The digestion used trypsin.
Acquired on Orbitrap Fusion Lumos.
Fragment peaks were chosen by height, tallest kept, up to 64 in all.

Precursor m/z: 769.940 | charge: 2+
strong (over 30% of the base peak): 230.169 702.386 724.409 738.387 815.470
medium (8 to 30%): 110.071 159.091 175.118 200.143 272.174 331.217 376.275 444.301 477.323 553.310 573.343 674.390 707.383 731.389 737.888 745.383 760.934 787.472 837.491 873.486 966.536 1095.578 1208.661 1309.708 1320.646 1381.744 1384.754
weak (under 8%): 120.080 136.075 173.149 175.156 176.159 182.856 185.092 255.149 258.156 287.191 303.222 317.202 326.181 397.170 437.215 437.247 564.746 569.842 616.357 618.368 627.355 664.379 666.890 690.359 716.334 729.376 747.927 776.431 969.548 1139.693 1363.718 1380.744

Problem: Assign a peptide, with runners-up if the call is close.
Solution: (tmt)-TLEEIPGPGQLR [high, 99%]

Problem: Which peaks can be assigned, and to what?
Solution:
| m/z | ion |
|---|---|
| 175.12 | y1+ |
| 230.17 | tag ion |
| 303.22 | a1+ |
| 331.22 | b1+ |
| 437.22 | int PGPGQ |
| 444.30 | b2+ |
| 553.31 | y5-NH3+ |
| 573.34 | b3+ |
| 627.36 | y6+ |
| 674.39 | a4+ |
| 702.39 | b4+ |
| 707.38 | y7-NH3+ |
| 724.41 | y7+ |
| 760.93 | prec-H2O++ |
| 787.47 | a5+ |
| 815.47 | b5+ |
| 837.49 | y8+ |
| 966.54 | y9+ |
| 969.55 | b7+ |
| 1095.58 | y10+ |
| 1208.66 | y11+ |

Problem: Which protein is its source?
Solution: Cytochrome P450 family 27 subfamily A member 1 (CYP27A1, A0ABI7YWZ8), residues 59 to 70.

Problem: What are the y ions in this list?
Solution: y1, y6, y7, y8, y9, y10 and y11.

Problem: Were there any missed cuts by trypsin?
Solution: None.